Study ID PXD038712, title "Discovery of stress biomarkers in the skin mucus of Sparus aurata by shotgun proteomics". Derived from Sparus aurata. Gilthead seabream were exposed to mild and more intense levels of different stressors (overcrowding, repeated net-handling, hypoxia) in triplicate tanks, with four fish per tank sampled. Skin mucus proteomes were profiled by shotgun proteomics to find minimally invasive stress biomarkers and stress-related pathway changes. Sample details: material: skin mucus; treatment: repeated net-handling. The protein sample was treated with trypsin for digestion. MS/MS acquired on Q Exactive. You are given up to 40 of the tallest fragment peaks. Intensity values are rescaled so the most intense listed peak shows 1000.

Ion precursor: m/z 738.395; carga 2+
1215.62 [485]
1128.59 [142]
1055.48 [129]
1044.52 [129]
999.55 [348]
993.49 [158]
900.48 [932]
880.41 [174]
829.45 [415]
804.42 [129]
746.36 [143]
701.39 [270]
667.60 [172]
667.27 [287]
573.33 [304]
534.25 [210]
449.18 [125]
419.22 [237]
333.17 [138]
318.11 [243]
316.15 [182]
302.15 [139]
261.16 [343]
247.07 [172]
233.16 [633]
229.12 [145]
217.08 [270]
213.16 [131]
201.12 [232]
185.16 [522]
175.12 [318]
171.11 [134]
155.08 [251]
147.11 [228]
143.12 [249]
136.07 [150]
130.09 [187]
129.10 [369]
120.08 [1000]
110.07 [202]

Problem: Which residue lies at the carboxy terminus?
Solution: Arginine [R].

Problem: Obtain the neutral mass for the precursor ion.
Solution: A neutral mass of 1474.775 Da follows from (m/z − 1.00728) × 2.

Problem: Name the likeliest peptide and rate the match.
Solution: LFSEVAQQGELVR [confident, 99%]

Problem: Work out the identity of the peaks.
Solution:
F immonium 120.08
y8 900.48
a2 233.16
internal LV-CO 185.16
y11 1215.62
y7 829.45
y9 999.55
b2 261.16
y1 175.12
y5 573.33
internal SE 217.08
y6 701.39
internal VA-CO 143.12
internal EV-CO 201.12
internal SEV 316.15
internal EV 229.12
y10 1128.59
internal VA 171.11
internal LV 213.16

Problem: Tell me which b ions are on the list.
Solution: b2.

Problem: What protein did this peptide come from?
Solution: Bifunctional glutamate/proline--tRNA ligase (EPRS1, A0A671YUF6), residues 1068 to 1080.

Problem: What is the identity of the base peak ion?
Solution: The peak at m/z 120.08 is assigned to F immonium, which represents the immonium ion of phenylalanine.

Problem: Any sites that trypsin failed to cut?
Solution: No.